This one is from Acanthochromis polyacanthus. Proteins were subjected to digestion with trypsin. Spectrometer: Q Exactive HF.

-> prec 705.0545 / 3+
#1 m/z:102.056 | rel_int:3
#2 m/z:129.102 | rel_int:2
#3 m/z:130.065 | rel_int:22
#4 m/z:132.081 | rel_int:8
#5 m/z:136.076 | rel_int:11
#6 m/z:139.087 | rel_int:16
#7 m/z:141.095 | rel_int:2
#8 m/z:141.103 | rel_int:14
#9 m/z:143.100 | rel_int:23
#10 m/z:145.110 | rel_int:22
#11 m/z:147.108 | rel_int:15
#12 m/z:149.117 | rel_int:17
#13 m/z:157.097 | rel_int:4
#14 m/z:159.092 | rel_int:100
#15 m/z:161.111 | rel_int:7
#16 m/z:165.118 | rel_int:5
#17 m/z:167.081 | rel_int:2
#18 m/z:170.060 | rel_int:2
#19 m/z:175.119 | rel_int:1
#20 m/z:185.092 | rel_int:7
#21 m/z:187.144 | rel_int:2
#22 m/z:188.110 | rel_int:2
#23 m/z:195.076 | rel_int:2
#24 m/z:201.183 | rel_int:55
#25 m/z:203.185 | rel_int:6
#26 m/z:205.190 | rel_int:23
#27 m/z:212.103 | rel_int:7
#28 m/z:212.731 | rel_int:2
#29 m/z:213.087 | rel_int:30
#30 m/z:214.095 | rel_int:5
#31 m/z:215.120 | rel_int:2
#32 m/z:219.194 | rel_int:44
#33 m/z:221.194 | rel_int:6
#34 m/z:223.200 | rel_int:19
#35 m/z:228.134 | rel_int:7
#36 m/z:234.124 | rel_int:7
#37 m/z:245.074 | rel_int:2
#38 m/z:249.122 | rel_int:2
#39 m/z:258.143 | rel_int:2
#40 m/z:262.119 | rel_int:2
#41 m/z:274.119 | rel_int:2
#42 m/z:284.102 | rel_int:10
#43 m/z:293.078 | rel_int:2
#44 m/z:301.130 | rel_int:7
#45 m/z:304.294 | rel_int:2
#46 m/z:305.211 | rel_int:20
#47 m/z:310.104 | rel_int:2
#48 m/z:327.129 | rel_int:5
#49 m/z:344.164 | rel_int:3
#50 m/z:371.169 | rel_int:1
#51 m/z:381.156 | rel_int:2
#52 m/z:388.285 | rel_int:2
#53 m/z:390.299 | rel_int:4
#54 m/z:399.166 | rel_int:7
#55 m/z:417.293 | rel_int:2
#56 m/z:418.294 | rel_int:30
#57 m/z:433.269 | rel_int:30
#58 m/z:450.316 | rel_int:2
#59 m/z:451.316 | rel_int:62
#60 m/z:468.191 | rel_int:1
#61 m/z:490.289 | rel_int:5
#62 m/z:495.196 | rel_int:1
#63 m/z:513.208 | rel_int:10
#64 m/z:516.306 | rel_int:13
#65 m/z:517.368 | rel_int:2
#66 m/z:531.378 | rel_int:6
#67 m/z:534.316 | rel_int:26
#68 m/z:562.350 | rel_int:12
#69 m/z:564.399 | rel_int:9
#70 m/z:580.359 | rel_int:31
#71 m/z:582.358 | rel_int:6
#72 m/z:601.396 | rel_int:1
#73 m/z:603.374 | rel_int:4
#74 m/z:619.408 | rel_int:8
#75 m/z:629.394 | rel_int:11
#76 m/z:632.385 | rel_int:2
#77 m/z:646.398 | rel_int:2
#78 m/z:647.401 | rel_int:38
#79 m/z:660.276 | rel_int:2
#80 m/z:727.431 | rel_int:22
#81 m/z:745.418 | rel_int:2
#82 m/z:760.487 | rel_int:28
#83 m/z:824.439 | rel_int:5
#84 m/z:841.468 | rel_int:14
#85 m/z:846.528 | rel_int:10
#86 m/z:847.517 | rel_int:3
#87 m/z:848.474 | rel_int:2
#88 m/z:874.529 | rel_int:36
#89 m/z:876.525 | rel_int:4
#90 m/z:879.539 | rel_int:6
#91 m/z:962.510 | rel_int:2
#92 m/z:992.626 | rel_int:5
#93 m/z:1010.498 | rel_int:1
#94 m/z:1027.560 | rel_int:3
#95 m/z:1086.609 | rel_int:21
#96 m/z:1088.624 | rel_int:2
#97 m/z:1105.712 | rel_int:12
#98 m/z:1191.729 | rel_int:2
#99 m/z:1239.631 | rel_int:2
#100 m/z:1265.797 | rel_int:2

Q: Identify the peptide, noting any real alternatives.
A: [+304.2054]-QTIINPDWNFEK[+304.2054] (prob. 99%)

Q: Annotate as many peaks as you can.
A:
m/z 102.06: imm E
m/z 159.09: imm W
m/z 185.09: int. PD-CO
m/z 212.10: int. NP
m/z 213.09: int. PD
m/z 228.13: int. IN
m/z 234.12: int. NF-CO
m/z 262.12: int. NF
m/z 301.13: int. WN
m/z 305.21: whole tag
m/z 327.13: int. NPD
m/z 399.17: int. PDW
m/z 433.27: b1
m/z 451.32: y1
m/z 513.21: int. NPDW
m/z 516.31: b2-H2O
m/z 534.32: b2
m/z 562.35: y2-H2O
m/z 580.36: y2
m/z 619.41: a3
m/z 629.39: b3-H2O
m/z 647.40: b3
m/z 660.28: int. PDWNF
m/z 727.43: y3
m/z 760.49: b4
m/z 824.44: y4-NH3
m/z 841.47: y4
m/z 846.53: a5
m/z 874.53: b5
m/z 1027.56: y5
m/z 1086.61: b7
m/z 1239.63: y7

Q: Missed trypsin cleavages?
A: Missed sites: 0.